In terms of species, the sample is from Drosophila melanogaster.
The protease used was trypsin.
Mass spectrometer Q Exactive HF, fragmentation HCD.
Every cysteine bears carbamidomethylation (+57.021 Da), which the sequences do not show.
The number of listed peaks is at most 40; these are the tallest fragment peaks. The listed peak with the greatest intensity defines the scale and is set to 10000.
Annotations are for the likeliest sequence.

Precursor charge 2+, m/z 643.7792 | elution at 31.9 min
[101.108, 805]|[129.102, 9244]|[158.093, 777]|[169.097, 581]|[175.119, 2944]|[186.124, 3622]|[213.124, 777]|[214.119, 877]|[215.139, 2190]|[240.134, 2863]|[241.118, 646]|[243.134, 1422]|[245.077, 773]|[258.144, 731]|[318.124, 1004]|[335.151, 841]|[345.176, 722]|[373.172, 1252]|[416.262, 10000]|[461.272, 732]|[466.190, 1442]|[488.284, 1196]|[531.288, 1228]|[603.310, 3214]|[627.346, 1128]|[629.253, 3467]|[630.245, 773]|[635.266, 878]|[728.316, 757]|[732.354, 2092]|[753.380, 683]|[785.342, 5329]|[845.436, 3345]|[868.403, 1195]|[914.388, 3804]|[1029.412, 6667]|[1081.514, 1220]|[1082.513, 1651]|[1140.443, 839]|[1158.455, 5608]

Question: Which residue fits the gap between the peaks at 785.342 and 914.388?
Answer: It works out to 129.046, which fits glutamate (E) (residue mass 129.043).

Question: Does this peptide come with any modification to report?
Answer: No.

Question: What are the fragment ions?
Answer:
  175.12 y1
  335.15 y2
  466.19 y3
  629.25 y4
  728.32 y5
  785.34 y6
  914.39 y7
  1029.41 y8
  1158.46 y9
  258.14 b2
  373.17 b3
  158.09 y1-NH3
  318.12 y2-NH3
  1140.44 y9-H2O
  240.13 b2-H2O
  241.12 b2-NH3
  101.11 a1
  345.18 a3
  635.27 prec-NH3^2
  245.08 int. ED

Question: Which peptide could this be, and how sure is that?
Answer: KEDEGVYMCR
Conf.: very strong, 99%

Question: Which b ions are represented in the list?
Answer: b2 and b3.

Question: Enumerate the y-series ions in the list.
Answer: y1, y2, y3, y4, y5, y6, y7, y8 and y9.

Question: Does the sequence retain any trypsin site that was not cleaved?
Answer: No cut occurred after K1, so the count is 1.

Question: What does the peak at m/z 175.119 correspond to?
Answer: m/z 175.119 corresponds to y1, i.e. the last residue (R), charge 1+.